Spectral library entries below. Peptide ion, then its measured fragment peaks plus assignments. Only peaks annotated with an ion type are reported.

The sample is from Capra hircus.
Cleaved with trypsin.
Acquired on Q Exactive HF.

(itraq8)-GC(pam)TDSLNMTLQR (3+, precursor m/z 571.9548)
101.071[169] "immonium Q"
104.053[153] "immonium M"
112.087[165] "immonium R-NH3"
158.093[167] "y1-NH3"
175.119[1000] "y1"
286.151[199] "y2-NH3"
303.180[156] "y2"
362.230[728] "b1"
416.262[182] "y3"
508.282[181] "a2"
517.310[400] "y4"
536.278[227] "b2"
648.350[315] "y5"
745.365[119] "y6-NH3"
752.358[255] "b4"
762.390[409] "y6"
821.378[126] "b5-H2O"
Estimated confidence: 0.90

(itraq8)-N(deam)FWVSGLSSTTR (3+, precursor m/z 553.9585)
158.093[81] "y1-NH3"
159.092[1000] "immonium W"
171.111[63] "internal-GL"
175.120[219] "y1"
259.141[90] "y2-NH3"
305.211[93] "whole tag"
377.209[60] "y3"
420.235[812] "b1"
446.235[58] "y4-H2O"
464.248[132] "y4"
539.311[113] "a2"
551.277[448] "y5"
567.304[782] "b2"
664.363[69] "y6"
721.383[254] "y7"
725.396[110] "a3"
753.380[286] "b3"
790.409[55] "y8-H2O"
808.419[514] "y8"
907.483[59] "y9"
Estimated confidence: 0.99

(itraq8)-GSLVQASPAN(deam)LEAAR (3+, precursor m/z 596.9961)
101.071[332] "immonium Q"
102.055[89] "immonium E"
157.096[91] "internal-SP-CO"
158.092[61] "y1-NH3"
159.078[60] "internal-AS"
169.098[92] "internal-PA"
172.108[54] "internal-QA-CO"
175.119[240] "y1"
185.093[52] "internal-SP"
200.102[56] "internal-QA"
201.124[62] "internal-SL"
228.135[88] "internal-VQ"
284.125[65] "internal-PAN(deam)"
300.167[56] "y3-NH3"
317.193[159] "y3"
362.229[125] "b1"
421.267[76] "a2"
431.253[214] "b2-H2O"
446.235[80] "y4"
449.263[491] "b2"
534.352[222] "a3"
544.336[192] "b3-H2O"
559.320[679] "y5"
562.347[1000] "b3"
633.424[95] "a4"
657.320[65] "y6-NH3"
661.415[520] "b4"
674.347[477] "y6"
745.384[283] "y7"
789.474[192] "b5"
842.437[331] "y8"
929.476[126] "y9"
1000.504[95] "y10"
Estimated confidence: 0.99

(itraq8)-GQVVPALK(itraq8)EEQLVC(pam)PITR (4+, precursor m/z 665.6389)
101.071[98] "immonium Q"
102.055[69] "immonium E"
175.119[161] "y1"
362.229[222] "b1"
462.295[97] "a2"
469.279[82] "y4-NH3"
486.303[204] "y4"
490.289[1000] "b2"
561.364[138] "a3"
589.358[867] "b3"
660.344[226] "y5"
688.424[127] "b4"
714.475[55] "internal-PALK(itraq8)"
759.416[161] "y6"
845.978[78] "y11^2"
872.502[70] "y7"
873.506[71] "y7 13C"
902.520[52] "y12^2"
986.555[161] "y14^2"
1000.563[66] "y8"
1129.601[70] "y9"
1258.641[84] "y10"
Estimated confidence: 0.90

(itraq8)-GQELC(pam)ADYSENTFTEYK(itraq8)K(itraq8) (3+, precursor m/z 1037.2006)
136.076[633] "immonium Y"
198.088[85] "internal-NT-H2O"
216.099[80] "internal-NT"
251.103[136] "internal-YS"
362.230[447] "b1"
451.314[480] "y1"
462.293[134] "a2"
490.290[439] "b2"
591.337[244] "a3"
619.332[1000] "b3"
638.892[63] "y5^2"
704.418[130] "a4"
732.416[695] "b4"
878.464[118] "a5"
883.609[133] "y2"
906.464[290] "b5"
977.501[85] "b6"
1046.678[191] "y3"
1092.529[783] "b7"
1255.590[119] "b8"
1276.765[108] "y5"
Estimated confidence: 0.90